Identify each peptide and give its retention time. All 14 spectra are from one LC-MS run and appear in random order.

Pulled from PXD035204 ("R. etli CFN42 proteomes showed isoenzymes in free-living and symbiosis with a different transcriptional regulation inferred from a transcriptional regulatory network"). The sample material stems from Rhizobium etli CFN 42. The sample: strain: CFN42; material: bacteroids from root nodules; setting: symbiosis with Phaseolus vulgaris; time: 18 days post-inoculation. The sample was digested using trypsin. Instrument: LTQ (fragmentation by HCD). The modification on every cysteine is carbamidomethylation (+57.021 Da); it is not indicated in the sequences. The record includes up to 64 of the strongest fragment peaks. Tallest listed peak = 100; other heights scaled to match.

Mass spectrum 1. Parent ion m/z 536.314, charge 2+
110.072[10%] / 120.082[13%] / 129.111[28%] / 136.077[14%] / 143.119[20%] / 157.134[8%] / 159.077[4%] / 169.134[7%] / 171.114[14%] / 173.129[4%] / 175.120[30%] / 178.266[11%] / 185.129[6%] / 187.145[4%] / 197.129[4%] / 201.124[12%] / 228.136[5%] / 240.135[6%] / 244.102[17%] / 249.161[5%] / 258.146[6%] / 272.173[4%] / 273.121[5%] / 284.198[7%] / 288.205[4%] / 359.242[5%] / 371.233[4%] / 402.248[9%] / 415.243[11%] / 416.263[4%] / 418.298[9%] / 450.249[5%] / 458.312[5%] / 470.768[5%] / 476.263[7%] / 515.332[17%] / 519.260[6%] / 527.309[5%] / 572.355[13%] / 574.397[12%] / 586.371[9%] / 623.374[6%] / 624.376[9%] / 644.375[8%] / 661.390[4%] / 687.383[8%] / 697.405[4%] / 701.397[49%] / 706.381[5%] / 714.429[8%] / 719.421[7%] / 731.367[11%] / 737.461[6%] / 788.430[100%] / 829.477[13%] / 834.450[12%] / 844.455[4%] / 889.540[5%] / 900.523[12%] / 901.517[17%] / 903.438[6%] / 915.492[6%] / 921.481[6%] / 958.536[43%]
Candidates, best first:
#1 LGLSGELNLR | 99%
What each peak is:
175.120  y1
288.205  y2
402.248  y3
515.332  y4
644.375  y5
701.397  y6
788.430  y7
901.517  y8
958.536  y9
171.114  b2
284.198  b3
371.233  b4
470.768  y9-H2O++
143.119  a2
527.309  prec-H2O++
173.129  int. LS-CO
201.124  int. LS
228.136  int. LN
240.135  int. GLS-H2O
258.146  int. GLS
Recorded at 110.9 min

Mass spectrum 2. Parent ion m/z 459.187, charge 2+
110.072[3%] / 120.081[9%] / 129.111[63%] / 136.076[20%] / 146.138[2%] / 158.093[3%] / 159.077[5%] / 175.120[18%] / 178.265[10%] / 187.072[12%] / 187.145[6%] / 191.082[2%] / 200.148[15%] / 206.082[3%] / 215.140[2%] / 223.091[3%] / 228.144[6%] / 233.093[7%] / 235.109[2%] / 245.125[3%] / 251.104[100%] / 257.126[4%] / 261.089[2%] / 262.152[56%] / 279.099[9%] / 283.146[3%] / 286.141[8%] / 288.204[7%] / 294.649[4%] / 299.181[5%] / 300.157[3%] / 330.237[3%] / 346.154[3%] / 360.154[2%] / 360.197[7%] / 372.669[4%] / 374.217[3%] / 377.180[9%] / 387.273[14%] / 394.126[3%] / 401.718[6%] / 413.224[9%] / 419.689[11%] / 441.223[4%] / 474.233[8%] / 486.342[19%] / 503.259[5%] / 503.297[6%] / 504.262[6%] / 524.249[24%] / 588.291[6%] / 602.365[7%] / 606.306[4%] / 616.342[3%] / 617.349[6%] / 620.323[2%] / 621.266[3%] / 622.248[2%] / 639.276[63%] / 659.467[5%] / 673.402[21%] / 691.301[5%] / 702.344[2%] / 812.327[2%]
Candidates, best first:
#1 DYDFDSR | 99%
What each peak is:
175.120  y1
262.152  y2
377.180  y3
524.249  y4
639.276  y5
279.099  b2
394.126  b3
158.093  y1-NH3
245.125  y2-NH3
360.154  y3-NH3
621.266  y5-H2O
622.248  y5-NH3
261.089  b2-H2O
251.104  a2
120.081  imm F
136.076  imm Y
Recorded at 60.8 min

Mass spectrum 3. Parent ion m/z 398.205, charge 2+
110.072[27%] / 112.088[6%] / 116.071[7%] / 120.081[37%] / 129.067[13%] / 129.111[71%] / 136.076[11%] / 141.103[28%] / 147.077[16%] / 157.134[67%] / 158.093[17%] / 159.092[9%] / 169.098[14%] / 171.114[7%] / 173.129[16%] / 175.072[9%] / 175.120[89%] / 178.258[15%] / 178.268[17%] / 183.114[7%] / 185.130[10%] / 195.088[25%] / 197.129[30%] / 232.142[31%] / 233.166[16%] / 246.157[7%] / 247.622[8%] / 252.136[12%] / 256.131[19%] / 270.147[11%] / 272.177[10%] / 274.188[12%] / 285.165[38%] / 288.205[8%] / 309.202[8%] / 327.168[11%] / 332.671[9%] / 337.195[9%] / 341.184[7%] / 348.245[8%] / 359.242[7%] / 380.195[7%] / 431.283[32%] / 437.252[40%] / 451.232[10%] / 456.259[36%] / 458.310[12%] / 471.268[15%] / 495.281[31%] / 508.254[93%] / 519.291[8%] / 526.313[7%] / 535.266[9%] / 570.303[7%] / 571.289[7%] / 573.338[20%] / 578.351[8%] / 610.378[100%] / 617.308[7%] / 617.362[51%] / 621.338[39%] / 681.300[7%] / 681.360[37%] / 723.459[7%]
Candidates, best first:
#1 SSIGFER | 90%
What each peak is:
175.120  y1
451.232  y3
508.254  y4
621.338  y5
175.072  b2
158.093  y1-NH3
270.147  b3-H2O
327.168  b4-H2O
147.077  a2
112.088  imm R-NH3
120.081  imm F
Recorded at 48.6 min

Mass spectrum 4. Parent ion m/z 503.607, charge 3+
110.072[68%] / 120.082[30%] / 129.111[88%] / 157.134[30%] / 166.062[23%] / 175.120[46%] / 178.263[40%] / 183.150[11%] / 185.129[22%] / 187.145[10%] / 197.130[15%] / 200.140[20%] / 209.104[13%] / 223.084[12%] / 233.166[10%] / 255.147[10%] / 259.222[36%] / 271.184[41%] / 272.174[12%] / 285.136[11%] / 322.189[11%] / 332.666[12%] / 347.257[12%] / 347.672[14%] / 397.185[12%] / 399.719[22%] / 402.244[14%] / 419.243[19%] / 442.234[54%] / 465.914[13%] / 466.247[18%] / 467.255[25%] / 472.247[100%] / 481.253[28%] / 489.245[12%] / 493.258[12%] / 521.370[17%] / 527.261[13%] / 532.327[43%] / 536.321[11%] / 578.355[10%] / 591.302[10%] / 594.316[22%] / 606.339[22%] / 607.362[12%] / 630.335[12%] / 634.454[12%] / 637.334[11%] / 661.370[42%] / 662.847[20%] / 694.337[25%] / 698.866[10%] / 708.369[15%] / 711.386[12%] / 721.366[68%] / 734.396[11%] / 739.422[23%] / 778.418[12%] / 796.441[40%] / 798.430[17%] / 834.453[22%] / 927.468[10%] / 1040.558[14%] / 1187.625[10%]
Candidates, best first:
#1 LAHFLEHELFPR | 99%
What each peak is:
175.120  y1
272.174  y2
419.243  y3
532.327  y4
661.370  y5
798.430  y6
399.719  y6++
927.468  y7
1040.558  y8
1187.625  y9
594.316  y9++
662.847  y10++
442.234  y10+++
465.914  y11+++
185.129  b2
322.189  b3
711.386  b6
489.245  b8++
255.147  y2-NH3
157.134  a2
527.261  int. HFLE
110.072  imm H
120.082  imm F
466.247  y11+++ iso1
Recorded at 104.5 min

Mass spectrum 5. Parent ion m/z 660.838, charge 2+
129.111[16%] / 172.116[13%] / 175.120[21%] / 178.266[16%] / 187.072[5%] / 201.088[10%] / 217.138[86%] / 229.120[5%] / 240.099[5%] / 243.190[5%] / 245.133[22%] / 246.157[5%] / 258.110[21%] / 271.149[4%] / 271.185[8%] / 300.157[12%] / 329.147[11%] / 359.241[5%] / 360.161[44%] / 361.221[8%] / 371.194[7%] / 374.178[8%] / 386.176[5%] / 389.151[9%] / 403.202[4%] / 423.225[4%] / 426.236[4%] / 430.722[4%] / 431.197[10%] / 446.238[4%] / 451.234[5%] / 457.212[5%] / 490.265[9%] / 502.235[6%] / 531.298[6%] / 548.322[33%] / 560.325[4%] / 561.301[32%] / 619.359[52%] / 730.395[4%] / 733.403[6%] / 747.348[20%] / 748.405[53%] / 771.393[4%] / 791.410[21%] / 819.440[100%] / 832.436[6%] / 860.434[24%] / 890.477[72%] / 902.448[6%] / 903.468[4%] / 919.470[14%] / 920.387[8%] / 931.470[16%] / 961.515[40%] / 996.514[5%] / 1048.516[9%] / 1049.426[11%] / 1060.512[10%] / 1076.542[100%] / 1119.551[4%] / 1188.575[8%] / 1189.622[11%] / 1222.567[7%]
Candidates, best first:
#1 MLDAAAEAPLYR | 99%
What each peak is:
175.120  y1
548.322  y4
619.359  y5
748.405  y6
819.440  y7
890.477  y8
961.515  y9
1076.542  y10
1189.622  y11
245.133  b2
360.161  b3
431.197  b4
502.235  b5
531.298  y4-NH3
730.395  y6-H2O
217.138  a2
403.202  a4
187.072  int. DA
201.088  int. AE
229.120  int. LD
258.110  int. DAA
300.157  int. LDA
329.147  int. DAAA
371.194  int. LDAA
Probable co-eluting peptide: RISEM(+15.99)GGLAEQMVAESVR (3+, m/z 660.33): y3 361.221, y4 490.265, y5 561.301, b7 747.348, y7 791.410, b8 860.434, y8 919.470, b9 931.470, y9 1048.516, b10 1060.512, y10 1119.551, b11 1188.575
Recorded at 105.6 min

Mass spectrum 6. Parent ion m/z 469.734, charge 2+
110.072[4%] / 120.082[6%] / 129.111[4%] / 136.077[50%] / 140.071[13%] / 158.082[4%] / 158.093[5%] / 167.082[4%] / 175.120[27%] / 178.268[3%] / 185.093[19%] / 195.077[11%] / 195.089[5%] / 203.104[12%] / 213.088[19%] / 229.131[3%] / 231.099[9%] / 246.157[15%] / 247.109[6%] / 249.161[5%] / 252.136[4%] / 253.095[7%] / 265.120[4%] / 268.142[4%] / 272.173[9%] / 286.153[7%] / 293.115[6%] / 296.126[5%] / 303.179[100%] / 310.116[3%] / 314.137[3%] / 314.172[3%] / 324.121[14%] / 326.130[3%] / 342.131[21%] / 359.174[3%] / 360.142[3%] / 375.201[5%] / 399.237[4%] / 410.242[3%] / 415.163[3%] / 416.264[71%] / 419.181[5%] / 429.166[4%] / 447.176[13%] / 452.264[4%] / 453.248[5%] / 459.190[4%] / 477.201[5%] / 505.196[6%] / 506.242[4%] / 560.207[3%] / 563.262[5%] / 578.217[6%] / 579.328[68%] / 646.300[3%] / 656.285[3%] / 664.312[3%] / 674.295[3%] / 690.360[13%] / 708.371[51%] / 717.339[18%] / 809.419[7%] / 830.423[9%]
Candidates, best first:
#1 ETEYLGAR | 99%
What each peak is:
175.120  y1
246.157  y2
303.179  y3
416.264  y4
579.328  y5
708.371  y6
809.419  y7
231.099  b2
360.142  b3
158.093  y1-NH3
229.131  y2-NH3
286.153  y3-NH3
399.237  y4-NH3
690.360  y6-H2O
213.088  b2-H2O
342.131  b3-H2O
505.196  b4-H2O
203.104  a2
265.120  int. EY-CO
293.115  int. EY
136.077  imm Y
Recorded at 45.0 min

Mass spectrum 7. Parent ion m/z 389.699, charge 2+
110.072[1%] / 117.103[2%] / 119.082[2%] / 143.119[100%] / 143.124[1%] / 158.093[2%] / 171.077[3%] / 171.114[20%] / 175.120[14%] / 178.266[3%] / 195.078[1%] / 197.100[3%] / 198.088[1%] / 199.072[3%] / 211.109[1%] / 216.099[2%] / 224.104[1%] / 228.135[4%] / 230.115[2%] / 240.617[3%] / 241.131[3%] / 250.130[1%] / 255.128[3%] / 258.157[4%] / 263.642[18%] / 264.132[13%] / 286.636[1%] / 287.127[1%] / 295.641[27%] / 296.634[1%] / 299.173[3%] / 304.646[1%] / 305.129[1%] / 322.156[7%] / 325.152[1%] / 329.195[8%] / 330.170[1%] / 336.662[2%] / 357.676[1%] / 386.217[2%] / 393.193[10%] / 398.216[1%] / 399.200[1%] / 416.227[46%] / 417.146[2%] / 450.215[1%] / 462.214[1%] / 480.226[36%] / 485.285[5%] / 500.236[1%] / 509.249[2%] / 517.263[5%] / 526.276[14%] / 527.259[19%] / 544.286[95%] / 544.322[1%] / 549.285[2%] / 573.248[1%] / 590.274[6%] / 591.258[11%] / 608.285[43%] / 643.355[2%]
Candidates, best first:
#1 AVQSAM(+15.99)R | 99%
What each peak is:
175.120  y1
322.156  y2
393.193  y3
480.226  y4
240.617  y4++
608.285  y5
304.646  y5++
171.114  b2
299.173  b3
158.093  y1-NH3
258.157  y2-CH4SO
305.129  y2-NH3
329.195  y3-CH4SO
416.227  y4-CH4SO
462.214  y4-H2O
544.286  y5-CH4SO
590.274  y5-H2O
591.258  y5-NH3
295.641  y5-H2O++
643.355  y6-CH4SO
143.119  a2
198.088  int. QS-H2O
216.099  int. QS
228.135  int. VQ
Recorded at 26.5 min

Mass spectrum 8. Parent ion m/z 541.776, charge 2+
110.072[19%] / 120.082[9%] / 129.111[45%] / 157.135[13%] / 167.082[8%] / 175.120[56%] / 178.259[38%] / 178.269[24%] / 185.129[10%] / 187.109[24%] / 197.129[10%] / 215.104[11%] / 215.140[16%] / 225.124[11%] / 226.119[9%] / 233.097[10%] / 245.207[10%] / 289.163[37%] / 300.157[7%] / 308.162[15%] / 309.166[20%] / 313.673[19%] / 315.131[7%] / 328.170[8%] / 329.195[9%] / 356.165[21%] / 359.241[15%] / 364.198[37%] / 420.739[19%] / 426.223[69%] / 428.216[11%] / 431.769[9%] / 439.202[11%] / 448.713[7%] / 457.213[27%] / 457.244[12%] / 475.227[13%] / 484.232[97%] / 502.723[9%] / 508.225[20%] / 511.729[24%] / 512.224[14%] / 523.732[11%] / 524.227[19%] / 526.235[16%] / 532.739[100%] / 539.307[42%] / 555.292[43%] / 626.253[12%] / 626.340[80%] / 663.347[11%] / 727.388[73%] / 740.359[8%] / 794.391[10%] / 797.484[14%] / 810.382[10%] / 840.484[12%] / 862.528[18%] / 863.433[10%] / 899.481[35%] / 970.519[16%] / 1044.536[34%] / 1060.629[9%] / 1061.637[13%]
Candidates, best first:
#1 (-17.03)-QMLTSLHNR | 99%
What each peak is:
175.120  y1
289.163  y2
426.223  y3
539.307  y4
626.340  y5
313.673  y5++
727.388  y6
364.198  y6++
420.739  y7++
356.165  b3
457.213  b4
794.391  b7
439.202  b4-H2O
526.235  b5-H2O
328.170  a3
110.072  imm H
Recorded at 76.2 min

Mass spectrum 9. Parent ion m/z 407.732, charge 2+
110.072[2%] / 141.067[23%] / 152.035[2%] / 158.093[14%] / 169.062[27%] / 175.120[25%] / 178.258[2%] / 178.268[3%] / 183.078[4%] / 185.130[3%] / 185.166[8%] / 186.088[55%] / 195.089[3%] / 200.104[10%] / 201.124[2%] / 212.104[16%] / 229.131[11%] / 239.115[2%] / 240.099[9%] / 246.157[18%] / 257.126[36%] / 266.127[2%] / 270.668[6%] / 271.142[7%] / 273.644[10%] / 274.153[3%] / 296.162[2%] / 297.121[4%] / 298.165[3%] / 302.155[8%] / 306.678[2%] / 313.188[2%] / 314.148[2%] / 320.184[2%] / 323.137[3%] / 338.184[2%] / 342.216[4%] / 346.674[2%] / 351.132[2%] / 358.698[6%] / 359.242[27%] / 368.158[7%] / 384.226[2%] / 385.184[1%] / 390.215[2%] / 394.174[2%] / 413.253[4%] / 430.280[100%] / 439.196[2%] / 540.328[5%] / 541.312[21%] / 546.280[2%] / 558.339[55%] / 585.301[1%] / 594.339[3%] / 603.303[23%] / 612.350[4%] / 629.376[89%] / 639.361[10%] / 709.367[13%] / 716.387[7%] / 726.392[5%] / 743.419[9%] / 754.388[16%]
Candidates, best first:
#1 ANAQALAR | 99%
What each peak is:
175.120  y1
246.157  y2
359.242  y3
430.280  y4
558.339  y5
629.376  y6
743.419  y7
186.088  b2
257.126  b3
385.184  b4
342.216  y3-NH3
413.253  y4-NH3
541.312  y5-NH3
612.350  y6-NH3
306.678  y6-NH3++
726.392  y7-NH3
169.062  b2-NH3
239.115  b3-H2O
240.099  b3-NH3
368.158  b4-NH3
439.196  b5-NH3
158.093  a2
229.131  a3
185.130  int. AL
200.104  int. AQ
271.142  int. AQA
313.188  int. QAL
314.148  int. NAQ
384.226  int. AQAL
Recorded at 30.6 min

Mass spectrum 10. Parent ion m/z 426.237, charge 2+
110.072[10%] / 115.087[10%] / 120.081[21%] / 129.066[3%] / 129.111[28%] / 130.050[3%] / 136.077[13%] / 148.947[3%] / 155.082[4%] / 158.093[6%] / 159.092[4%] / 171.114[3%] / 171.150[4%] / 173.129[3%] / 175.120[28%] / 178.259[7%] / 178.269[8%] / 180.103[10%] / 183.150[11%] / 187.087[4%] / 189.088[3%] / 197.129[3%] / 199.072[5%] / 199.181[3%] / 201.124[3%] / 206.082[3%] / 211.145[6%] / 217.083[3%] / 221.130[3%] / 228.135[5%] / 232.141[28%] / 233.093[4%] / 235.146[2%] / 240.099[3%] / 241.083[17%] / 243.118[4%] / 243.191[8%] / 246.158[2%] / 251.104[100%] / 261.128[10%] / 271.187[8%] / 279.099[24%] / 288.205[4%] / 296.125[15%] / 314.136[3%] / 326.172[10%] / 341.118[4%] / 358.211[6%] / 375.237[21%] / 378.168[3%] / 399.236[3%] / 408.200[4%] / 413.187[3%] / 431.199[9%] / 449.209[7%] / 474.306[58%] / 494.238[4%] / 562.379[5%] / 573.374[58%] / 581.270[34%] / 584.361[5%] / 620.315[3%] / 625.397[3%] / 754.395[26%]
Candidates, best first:
#1 DYVVSIR | 98%
What each peak is:
175.120  y1
288.205  y2
375.237  y3
474.306  y4
573.374  y5
279.099  b2
378.168  b3
158.093  y1-NH3
358.211  y3-NH3
251.104  a2
173.129  int. SI-CO
201.124  int. SI
136.077  imm Y
Recorded at 83.2 min

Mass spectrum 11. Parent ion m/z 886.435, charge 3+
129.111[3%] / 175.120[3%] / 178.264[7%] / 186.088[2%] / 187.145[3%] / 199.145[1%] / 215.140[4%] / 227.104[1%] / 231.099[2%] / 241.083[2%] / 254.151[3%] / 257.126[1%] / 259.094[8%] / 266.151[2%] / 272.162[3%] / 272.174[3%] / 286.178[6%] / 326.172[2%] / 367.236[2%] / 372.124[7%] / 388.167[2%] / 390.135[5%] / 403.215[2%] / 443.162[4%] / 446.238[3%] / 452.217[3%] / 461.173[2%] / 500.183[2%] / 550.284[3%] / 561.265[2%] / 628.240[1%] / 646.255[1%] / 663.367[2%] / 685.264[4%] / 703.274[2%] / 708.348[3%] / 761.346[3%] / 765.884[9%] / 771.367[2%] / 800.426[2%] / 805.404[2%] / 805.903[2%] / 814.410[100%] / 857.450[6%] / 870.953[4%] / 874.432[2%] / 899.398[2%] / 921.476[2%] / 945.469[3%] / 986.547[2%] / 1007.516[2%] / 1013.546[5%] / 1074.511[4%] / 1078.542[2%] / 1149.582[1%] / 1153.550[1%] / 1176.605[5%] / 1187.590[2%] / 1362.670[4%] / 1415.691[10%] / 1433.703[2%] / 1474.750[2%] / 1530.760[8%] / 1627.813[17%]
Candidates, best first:
#1 EEMAGQGITLPPAGEYGVGHIFMPR | 99%
What each peak is:
175.120  y1
272.174  y2
403.215  y3
550.284  y4
663.367  y5
800.426  y6
857.450  y7
1013.546  y9
1176.605  y10
1362.670  y12
1433.703  y13
1530.760  y14
765.884  y14++
1627.813  y15
814.410  y15++
870.953  y16++
921.476  y17++
259.094  b2
390.135  b3
461.173  b4
646.255  b6
703.274  b7
1415.691  y13-H2O
708.348  y13-H2O++
805.404  y15-H2O++
805.903  y15-NH3++
241.083  b2-H2O
372.124  b3-H2O
443.162  b4-H2O
500.183  b5-H2O
628.240  b6-H2O
685.264  b7-H2O
899.398  b9-H2O
231.099  a2
186.088  int. GQ
187.145  int. IT-CO
215.140  int. IT
254.151  int. GIT-H2O
257.126  int. AGQ
266.151  int. PPA
272.162  int. GIT
388.167  int. MAGQ
452.217  int. PPAGE
Recorded at 157.3 min

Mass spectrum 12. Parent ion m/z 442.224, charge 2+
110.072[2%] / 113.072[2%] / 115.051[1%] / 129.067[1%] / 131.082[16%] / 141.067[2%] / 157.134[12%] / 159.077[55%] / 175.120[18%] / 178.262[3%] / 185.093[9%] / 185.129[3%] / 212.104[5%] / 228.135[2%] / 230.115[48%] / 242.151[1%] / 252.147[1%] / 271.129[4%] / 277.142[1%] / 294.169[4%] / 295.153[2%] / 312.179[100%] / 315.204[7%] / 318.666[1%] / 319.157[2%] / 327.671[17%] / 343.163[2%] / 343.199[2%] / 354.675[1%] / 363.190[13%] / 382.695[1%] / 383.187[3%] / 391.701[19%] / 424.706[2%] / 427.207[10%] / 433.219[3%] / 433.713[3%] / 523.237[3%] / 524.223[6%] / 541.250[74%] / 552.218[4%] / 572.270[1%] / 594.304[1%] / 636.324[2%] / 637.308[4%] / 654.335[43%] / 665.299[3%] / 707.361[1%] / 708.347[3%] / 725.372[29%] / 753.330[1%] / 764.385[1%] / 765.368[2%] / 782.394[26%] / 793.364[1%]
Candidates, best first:
#1 TGAINDHR | 99%
What each peak is:
175.120  y1
312.179  y2
427.207  y3
541.250  y4
271.129  y4++
654.335  y5
327.671  y5++
725.372  y6
363.190  y6++
782.394  y7
391.701  y7++
159.077  b2
230.115  b3
343.199  b4
572.270  b6
294.169  y2-H2O
295.153  y2-NH3
523.237  y4-H2O
524.223  y4-NH3
636.324  y5-H2O
637.308  y5-NH3
318.666  y5-H2O++
319.157  y5-NH3++
707.361  y6-H2O
708.347  y6-NH3
354.675  y6-NH3++
764.385  y7-H2O
765.368  y7-NH3
382.695  y7-H2O++
383.187  y7-NH3++
141.067  b2-H2O
212.104  b3-H2O
131.082  a2
315.204  a4
433.219  prec-H2O++
433.713  prec-NH3++
129.067  int. GA
157.134  int. AI-CO
185.129  int. AI
228.135  int. IN
242.151  int. GAI
343.163  int. IND
110.072  imm H
Recorded at 26.8 min

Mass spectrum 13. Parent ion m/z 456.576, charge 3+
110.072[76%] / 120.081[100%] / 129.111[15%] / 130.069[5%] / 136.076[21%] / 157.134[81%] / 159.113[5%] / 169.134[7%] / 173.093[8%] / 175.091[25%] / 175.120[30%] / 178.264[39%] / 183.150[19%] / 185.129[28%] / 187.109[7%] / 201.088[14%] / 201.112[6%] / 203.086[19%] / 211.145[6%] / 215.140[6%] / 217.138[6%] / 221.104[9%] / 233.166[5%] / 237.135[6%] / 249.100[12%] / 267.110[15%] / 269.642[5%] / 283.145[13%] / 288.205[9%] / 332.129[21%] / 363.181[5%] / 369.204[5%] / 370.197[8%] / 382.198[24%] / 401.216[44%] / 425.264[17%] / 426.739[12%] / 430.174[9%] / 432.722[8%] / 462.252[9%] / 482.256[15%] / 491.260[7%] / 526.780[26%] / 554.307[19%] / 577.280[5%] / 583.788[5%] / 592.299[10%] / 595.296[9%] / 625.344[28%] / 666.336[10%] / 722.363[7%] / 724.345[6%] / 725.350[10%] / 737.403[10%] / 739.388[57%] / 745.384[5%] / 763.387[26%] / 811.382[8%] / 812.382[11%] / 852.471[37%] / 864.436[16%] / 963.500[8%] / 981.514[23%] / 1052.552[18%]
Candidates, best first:
#1 ALMAELNAEHLR | 99%
What each peak is:
175.120  y1
288.205  y2
425.264  y3
554.307  y4
625.344  y5
739.388  y6
370.197  y6++
852.471  y7
426.739  y7++
981.514  y8
491.260  y8++
1052.552  y9
526.780  y9++
592.299  y10++
185.129  b2
722.363  y6-NH3
963.500  y8-H2O
482.256  y8-H2O++
583.788  y10-NH3++
157.134  a2
173.093  int. AE-CO
175.091  int. MA-CO
201.088  int. AE
203.086  int. MA
249.100  int. EH-H2O
267.110  int. EH
332.129  int. MAE
110.072  imm H
Probable co-eluting peptide: FYEHPIFLEHVTPAGHPER (5+, m/z 456.03): y3 401.216, y5 595.296, y6 666.336, y7 763.387, y8 864.436
Recorded at 90.0 min

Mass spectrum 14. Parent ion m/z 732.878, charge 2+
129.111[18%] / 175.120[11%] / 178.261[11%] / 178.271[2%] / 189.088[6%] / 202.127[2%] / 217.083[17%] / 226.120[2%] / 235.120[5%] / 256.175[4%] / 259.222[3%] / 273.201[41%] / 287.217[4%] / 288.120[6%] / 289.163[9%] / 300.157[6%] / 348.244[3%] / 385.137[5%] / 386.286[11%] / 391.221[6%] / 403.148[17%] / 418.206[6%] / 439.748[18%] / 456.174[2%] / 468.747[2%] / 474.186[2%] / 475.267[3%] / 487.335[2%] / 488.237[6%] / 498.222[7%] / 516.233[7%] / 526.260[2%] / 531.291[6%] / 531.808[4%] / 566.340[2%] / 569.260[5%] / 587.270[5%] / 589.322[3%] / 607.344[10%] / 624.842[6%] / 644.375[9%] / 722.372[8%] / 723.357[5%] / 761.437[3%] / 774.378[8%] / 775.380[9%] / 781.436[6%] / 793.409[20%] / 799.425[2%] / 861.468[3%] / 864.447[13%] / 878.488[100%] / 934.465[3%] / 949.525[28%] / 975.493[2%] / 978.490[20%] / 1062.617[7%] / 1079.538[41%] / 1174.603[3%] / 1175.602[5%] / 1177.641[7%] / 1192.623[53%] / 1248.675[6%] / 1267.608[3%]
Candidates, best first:
#1 SEADLAPHLIENR | 99%
What each peak is:
175.120  y1
289.163  y2
418.206  y3
531.291  y4
644.375  y5
781.436  y6
391.221  y6++
878.488  y7
439.748  y7++
949.525  y8
475.267  y8++
1062.617  y9
531.808  y9++
1177.641  y10
589.322  y10++
1248.675  y11
624.842  y11++
217.083  b2
288.120  b3
403.148  b4
516.233  b5
587.270  b6
934.465  b9
861.468  y7-NH3
385.137  b4-H2O
498.222  b5-H2O
569.260  b6-H2O
189.088  a2
488.237  a5
235.120  int. PH
300.157  int. ADL
Recorded at 84.4 min